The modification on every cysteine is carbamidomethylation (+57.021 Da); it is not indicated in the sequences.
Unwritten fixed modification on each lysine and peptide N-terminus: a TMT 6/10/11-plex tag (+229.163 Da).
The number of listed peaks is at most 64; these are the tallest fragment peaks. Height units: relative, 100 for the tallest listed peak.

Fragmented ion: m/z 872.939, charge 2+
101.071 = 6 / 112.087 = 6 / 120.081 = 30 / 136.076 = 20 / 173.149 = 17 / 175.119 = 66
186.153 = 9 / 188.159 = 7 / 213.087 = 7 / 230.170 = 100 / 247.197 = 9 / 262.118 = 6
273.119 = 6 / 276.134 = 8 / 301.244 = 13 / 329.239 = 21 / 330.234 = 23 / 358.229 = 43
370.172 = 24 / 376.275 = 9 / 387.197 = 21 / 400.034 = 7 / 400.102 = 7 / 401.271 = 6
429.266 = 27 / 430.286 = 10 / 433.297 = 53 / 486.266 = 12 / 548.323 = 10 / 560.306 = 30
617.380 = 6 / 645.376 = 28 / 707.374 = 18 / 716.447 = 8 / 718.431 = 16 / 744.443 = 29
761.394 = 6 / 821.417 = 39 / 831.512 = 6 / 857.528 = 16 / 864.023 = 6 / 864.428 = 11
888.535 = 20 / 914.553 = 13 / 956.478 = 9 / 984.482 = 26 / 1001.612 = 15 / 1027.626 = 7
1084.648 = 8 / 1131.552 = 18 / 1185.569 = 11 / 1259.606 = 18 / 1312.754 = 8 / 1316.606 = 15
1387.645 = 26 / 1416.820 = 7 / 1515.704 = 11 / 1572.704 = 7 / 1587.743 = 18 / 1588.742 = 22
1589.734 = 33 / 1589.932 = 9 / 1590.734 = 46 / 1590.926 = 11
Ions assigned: y(1) = 175.119; y(3) = 387.197; y(4) = 486.266; y(6) = 761.394; y(9) = 1185.569; y(10) = 1316.606; y(11) = 1387.645; b(1) = 358.229; b(2) = 429.266; b(3) = 560.306; b(4) = 707.374; b(5) = 821.417; b(6) = 984.482; b(7) = 1131.552; b(8) = 1259.606; y(2)-17 = 273.119; y(3)-17 = 370.172; a(1) = 330.234; a(2) = 401.271; precursor-17^2 = 864.428; int. PD = 213.087; int. FN = 262.118; int. FQ = 276.134; Imm-Q = 101.071; Imm-R-17 = 112.087; Imm-F = 120.081; Imm-Y = 136.076; whole tag = 230.170
Best candidate: QAMFNYFQVPDR
ID confidence: almost certain
Formula: C77[13C]4H118N19[15N]O21S
Theoretical neutral mass: 1743.8606 Da
Intensity explained: 54%
Bond coverage: 10 of 11
Precursor neutral mass: 1743.863 Da
Residues the ladder does not order: P10-D11

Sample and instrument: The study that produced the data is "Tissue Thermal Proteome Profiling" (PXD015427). Sample source (organism): Rattus norvegicus. Heated tissue or blood lysates processed with modified SP3, trypsin digestion, TMT10 labelling; shotgun LC-MS/MS on Q Exactive and Orbitrap Fusion Lumos. Digestion: trypsin. Fragmentation used: HCD.